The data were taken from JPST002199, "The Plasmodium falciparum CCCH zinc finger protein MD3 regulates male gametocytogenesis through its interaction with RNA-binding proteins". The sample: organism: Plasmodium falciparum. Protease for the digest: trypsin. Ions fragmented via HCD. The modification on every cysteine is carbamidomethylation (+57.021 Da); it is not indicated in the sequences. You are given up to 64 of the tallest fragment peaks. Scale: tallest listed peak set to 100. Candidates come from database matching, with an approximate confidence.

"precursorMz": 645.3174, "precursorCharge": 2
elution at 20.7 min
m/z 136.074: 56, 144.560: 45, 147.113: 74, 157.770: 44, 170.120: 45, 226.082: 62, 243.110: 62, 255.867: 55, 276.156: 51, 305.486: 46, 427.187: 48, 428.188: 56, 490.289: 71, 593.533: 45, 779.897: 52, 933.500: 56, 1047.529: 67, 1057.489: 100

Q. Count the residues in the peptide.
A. Number of residues: 11.

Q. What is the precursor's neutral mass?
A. The expression (m/z − 1.00728) × 2 evaluates to 1288.620 Da.

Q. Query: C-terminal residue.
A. Lysine, K.

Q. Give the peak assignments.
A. 147.113 = y1, 276.156 = y2, 490.289 = y4, 933.500 = y8, 1047.529 = y9, 243.110 = b2, 226.082 = b2-NH3

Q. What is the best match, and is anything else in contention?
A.
- NQNSDQITLEK	0.99

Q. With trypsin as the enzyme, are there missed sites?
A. None were missed.